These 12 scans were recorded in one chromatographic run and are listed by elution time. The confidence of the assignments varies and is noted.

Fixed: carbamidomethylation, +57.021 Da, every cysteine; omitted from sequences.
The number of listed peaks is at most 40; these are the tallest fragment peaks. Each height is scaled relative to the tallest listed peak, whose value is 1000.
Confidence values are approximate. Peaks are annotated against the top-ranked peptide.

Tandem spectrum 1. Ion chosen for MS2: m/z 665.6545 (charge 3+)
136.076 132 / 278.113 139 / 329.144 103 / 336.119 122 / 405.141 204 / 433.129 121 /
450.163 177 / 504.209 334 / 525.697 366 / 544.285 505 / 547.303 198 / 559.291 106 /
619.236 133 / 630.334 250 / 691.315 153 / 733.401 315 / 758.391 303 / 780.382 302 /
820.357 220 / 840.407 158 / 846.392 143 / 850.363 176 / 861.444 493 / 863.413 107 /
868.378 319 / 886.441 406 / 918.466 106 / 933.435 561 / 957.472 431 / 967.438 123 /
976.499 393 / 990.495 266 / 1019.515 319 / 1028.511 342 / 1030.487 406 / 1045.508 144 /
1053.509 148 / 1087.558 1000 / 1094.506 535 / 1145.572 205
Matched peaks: 957.472 y9, 886.441 y8, 1028.511 y10, 868.378 b9, 758.391 y7, 630.334 y6, 850.363 b9-18, 136.076 imm Y, 967.438 b10, 559.291 y5
Top candidate: TGYESSTAAVAAQQAQQAGR
Reliability: probable, 90%

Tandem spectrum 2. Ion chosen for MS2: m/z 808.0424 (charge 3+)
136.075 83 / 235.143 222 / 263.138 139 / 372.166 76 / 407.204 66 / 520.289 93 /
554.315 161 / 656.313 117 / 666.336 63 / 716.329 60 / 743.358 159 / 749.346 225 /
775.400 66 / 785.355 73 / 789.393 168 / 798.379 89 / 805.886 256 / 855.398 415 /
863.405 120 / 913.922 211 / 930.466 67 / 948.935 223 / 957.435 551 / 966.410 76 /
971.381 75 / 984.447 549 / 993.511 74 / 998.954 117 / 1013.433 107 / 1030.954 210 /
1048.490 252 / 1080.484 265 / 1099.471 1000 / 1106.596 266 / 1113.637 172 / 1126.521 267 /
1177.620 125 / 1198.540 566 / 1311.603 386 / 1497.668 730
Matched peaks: 1099.471 y9, 1497.668 y13, 1198.540 y10, 957.435 y17^2, 984.447 y8, 855.398 y7, 1311.603 y11, 1080.484 y19^2, 805.886 y14^2, 1048.490 y19-64^2, 749.346 y13^2, 948.935 y17-17^2, 235.143 a2, 913.922 y16^2, 1030.954 y18^2, 554.315 y4, 263.138 b2, 863.405 y15^2, 998.954 y18-64^2, 656.313 y11^2, 798.379 y6, 136.075 imm Y
Top candidate: YVVM(ox)STDLGELVDEGEDNRHK
Reliability: secure, 99%

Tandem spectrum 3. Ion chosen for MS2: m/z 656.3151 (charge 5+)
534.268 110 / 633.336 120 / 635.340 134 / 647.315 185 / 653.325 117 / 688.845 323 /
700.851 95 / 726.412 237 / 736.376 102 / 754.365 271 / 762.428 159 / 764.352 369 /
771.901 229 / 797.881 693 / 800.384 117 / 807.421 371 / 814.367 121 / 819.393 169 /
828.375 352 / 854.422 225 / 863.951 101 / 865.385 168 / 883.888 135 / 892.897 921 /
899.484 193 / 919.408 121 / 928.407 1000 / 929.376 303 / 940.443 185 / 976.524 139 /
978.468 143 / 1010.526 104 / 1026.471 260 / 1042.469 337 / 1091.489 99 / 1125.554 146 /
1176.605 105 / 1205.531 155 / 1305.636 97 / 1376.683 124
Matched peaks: 797.881 y14^2, 1042.469 b21-18^2, 688.845 y12^2, 754.365 y13^2, 1026.471 y19^2, 726.412 b8, 854.422 y15^2, 940.443 y17^2, 976.524 y8, 1376.683 y12, 653.325 y11^2, 1176.605 y10, 1305.636 y11
Top candidate: SKPAAATVIEEEGDGDISMAEAESKEEVKEK
Reliability: probable, 90%

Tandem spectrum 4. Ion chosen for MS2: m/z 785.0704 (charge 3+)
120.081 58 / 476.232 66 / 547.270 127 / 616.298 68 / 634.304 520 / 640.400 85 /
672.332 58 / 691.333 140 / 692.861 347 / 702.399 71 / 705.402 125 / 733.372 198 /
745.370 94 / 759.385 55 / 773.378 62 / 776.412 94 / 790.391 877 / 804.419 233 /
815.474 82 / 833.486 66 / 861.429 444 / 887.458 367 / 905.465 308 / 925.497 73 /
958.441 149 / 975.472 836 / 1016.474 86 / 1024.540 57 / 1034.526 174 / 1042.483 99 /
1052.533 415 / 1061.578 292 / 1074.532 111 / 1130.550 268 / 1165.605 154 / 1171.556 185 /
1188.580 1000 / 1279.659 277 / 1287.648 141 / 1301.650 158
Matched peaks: 1188.580 y13, 790.391 y8, 975.472 y10, 634.304 y6, 861.429 y9, 1052.533 b10, 887.458 b9-18, 905.465 b9, 1279.659 b13, 804.419 b8, 733.372 y7, 1171.556 y13-17, 1034.526 b10-18, 1301.650 y14, 1165.605 b11, 958.441 y10-17, 691.333 b7, 547.270 y5, 1074.532 y11, 616.298 b6-18, 476.232 y4, 773.378 y8-17, 120.081 imm F, 1024.540 a10
Top candidate: SKFEAAGITFIGGVNAGVSAEEAK
Reliability: secure, 99%

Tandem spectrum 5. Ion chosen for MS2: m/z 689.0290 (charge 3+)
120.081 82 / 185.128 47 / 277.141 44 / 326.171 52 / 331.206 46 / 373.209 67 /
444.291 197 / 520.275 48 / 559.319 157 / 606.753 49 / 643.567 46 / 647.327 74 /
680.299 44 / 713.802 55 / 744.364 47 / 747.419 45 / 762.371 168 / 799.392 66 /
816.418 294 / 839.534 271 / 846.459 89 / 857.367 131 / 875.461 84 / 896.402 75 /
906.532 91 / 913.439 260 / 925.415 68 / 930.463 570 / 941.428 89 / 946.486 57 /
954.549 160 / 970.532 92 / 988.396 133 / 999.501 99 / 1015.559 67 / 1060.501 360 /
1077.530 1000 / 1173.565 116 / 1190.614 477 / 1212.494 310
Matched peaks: 1077.530 y9, 930.463 y8, 1190.614 y10, 1060.501 y9-17, 816.418 y7, 913.439 y8-17, 444.291 y4, 762.371 b9, 559.319 y5, 970.532 b11-18, 875.461 b10, 120.081 imm F, 799.392 y7-17, 185.128 b2, 744.364 b9-18, 331.206 y3
Top candidate: LAAAAGYSGIIFNQEDLGVR
Reliability: probable, 90%

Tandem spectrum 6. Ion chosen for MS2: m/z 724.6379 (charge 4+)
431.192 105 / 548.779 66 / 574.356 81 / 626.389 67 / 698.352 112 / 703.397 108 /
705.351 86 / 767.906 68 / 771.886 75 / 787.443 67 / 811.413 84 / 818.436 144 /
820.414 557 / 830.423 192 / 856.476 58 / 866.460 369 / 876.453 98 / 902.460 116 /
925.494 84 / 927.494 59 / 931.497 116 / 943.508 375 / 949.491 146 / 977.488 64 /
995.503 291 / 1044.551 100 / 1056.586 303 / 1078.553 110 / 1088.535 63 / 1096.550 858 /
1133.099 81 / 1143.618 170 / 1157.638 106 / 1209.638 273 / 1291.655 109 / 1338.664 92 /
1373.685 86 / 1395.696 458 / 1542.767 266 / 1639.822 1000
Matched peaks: 1639.822 y14, 1096.550 y9, 820.414 y14^2, 1395.696 y12, 866.460 y7, 995.503 y8, 1209.638 y10, 1542.767 y13, 1143.618 b11, 698.352 y12^2, 1291.655 y23^2, 703.397 y6, 431.192 internal-PFGE, 1338.664 y11, 811.413 y14-18^2, 574.356 y5, 1133.099 y20^2, 771.886 y13^2, 548.779 y9^2, 977.488 y8-18
Top candidate: VTLSTEGVDKIIPFGEITEYEKEGLK
Reliability: secure, 99%

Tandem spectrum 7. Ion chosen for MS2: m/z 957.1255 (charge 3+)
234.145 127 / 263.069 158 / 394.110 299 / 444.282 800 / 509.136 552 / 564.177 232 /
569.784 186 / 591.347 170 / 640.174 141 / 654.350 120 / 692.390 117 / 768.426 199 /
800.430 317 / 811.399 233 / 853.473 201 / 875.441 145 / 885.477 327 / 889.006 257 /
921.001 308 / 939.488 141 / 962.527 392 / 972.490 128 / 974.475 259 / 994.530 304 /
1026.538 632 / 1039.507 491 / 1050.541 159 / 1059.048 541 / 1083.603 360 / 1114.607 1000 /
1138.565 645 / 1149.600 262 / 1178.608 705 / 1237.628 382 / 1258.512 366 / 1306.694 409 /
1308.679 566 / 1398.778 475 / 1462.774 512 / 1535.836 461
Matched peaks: 1114.607 y10-64, 444.282 y4, 1178.608 y10, 509.136 b4, 1059.048 y19^2, 1462.774 y13, 1306.694 y11, 885.477 y16^2, 800.430 y14^2, 921.001 y17^2, 994.530 y18^2, 394.110 b3, 889.006 y17-64^2, 768.426 y14-64^2, 591.347 y5, 1050.541 y19-17^2, 263.069 b2, 640.174 b5, 234.145 y2, 692.390 y6
Top candidate: DM(ox)MDMLEFAGLHGVKPM(ox)IETFPLSK
Reliability: probable, 90%
Other contenders: DMM(ox)DMLEFAGLHGVKPM(ox)IETFPLSK (outside chance, 10%)

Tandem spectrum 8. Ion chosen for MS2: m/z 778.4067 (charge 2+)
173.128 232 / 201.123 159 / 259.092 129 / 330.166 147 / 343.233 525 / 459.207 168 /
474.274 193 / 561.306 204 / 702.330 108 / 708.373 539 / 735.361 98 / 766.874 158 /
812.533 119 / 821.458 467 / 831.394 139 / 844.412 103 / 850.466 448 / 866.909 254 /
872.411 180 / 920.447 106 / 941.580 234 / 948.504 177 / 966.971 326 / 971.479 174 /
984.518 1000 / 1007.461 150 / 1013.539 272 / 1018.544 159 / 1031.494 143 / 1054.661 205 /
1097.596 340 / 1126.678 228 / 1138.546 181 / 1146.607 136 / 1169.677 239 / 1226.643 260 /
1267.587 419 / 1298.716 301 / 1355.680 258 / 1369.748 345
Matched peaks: 984.518 y8, 708.373 y6, 343.233 y3, 821.458 y7, 1097.596 y9, 1226.643 y10, 1355.680 y11, 173.128 a2, 561.306 y5, 474.274 y4, 459.207 b4, 201.123 b2, 330.166 b3, 259.092 internal-EE, 735.361 b6
Top candidate: SLEEIYLFSMPVK
Reliability: secure, 99%

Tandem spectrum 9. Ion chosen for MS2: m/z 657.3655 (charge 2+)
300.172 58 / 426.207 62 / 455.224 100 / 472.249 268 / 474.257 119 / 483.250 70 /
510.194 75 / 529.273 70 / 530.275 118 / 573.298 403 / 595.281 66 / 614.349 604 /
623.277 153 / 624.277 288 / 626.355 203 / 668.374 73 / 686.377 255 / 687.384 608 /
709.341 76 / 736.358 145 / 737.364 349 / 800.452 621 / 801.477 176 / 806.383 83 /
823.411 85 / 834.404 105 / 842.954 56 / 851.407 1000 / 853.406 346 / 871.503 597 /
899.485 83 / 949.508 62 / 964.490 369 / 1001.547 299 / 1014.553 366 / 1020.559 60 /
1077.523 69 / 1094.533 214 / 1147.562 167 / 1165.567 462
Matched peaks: 614.349 y5, 1014.553 y8, 1020.559 b8-18, 300.172 b2
Top candidate: LWTLWPQLEK
Reliability: uncertain, 60%
Other contenders: anything else (uncertain, 40%)

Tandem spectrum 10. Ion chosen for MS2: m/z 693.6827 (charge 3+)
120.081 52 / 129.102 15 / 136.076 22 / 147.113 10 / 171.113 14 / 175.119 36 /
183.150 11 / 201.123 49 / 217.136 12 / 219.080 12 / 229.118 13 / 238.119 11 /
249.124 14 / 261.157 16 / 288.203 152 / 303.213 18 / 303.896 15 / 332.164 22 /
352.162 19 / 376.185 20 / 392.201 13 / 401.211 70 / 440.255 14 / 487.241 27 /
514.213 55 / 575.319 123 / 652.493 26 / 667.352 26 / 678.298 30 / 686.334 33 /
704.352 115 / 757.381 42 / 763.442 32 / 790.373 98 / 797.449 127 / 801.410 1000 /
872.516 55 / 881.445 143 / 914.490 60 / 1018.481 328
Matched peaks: 801.410 y7, 1018.481 b9, 288.203 y2, 575.319 y5, 704.352 y6, 401.211 y7^2, 914.490 y8, 514.213 internal-PETAD, 120.081 imm F, 201.123 a2, 175.119 y1, 376.185 internal-LFD, 392.201 y7-18^2, 229.118 b2
Top candidate: DLDNGKLFDFLPETADIR
Reliability: probable, 90%

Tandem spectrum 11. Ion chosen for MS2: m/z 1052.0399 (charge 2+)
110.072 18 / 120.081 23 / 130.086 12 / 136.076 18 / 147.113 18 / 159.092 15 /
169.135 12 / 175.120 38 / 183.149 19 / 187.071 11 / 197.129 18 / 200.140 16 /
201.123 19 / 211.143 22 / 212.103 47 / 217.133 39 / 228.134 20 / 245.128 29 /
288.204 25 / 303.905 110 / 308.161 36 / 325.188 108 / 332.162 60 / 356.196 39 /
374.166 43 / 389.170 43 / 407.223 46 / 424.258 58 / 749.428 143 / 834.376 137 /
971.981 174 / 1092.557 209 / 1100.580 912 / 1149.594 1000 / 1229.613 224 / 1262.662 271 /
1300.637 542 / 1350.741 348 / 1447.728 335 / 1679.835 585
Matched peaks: 1100.580 y9, 1679.835 y14, 1300.637 b12, 1447.728 y12, 1229.613 y10, 325.188 b3, 332.162 internal-VMT, 424.258 b4, 212.103 b2, 407.223 b4-17, 356.196 internal-NQI, 175.120 y1, 308.161 b3-17, 120.081 imm F, 211.143 internal-PL, 201.123 internal-SL, 183.149 internal-PL-28, 159.092 imm W
Top candidate: NPLVMTFAEPSLSNQIWR
Reliability: probable, 90%

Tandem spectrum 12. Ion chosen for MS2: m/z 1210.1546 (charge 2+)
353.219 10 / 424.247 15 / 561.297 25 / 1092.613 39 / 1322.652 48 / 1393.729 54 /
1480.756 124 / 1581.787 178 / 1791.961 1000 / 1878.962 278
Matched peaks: 1791.961 y17, 1878.962 y18, 1581.787 y15, 1480.756 y14, 1393.729 y13, 1092.613 y10, 561.297 y5
Top candidate: VASVALSPITSATESFLAILSADR
Reliability: probable, 90%

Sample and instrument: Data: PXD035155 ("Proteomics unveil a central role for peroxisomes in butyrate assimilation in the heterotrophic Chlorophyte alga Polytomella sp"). The sample comes from Polytomella sp. SAG 198.80. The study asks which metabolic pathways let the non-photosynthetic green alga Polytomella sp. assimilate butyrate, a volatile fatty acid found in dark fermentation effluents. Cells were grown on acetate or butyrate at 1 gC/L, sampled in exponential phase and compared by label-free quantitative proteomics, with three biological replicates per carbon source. Sample conditions: strain: SAG 198.80; material: cells; medium: HBP medium with butyrate (1 gC/L); time: exponential growth phase. The protease used was trypsin. MS/MS acquired on Q Exactive HF.